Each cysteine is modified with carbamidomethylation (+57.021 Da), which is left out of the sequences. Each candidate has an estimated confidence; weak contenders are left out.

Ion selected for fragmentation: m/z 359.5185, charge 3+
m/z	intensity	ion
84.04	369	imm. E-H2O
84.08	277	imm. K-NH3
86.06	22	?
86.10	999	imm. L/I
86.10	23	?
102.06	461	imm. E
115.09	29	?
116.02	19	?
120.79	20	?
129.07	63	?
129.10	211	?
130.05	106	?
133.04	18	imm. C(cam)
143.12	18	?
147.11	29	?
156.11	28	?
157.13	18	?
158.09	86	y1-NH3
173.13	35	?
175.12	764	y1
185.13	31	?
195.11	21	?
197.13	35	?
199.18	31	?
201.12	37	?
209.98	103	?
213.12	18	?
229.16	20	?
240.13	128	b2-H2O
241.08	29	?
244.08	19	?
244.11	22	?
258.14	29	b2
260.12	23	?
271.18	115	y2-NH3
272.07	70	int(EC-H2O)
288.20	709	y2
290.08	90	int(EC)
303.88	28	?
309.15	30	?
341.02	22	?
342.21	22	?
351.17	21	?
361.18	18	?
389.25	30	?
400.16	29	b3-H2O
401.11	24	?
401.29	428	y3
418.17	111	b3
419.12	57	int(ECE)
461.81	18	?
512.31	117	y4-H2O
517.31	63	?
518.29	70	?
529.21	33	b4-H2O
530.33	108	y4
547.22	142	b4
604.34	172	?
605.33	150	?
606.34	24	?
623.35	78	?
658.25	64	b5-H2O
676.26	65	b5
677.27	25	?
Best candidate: KECEEIIR
Match confidence: 0.99
Mods: only the fixed ones; Calculated monoisotopic mass: 1075.5332 Da; Precursor mass error: +0.4 ppm; Share of listed intensity explained: 74%; Backbone bonds with an ion: 6 of 7; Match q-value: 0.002; Source protein: Fibrinogen beta chain (Fgb, Q8K0E8); Position in protein: 229-236; Protein's organism: Mus musculus; Precursor neutral mass: 1075.534 Da; Specificity: one end was not made by the enzyme; Order taken from the database: K1-E2

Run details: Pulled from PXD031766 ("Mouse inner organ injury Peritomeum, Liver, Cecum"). Sample species: Mus musculus. Recorded for this sample: strain: C57BL/6J; genotype: wild type; material: peritoneum; site: distant wound; treatment: surface matrix labeling with NHS-biotin and distant injury; time: 24 hours post injury; extract: streptavidin pulldown of biotin-labeled matrix. enzyme=trypsin. Tandem mass spectra were obtained on Q Exactive HF by means of HCD fragmentation.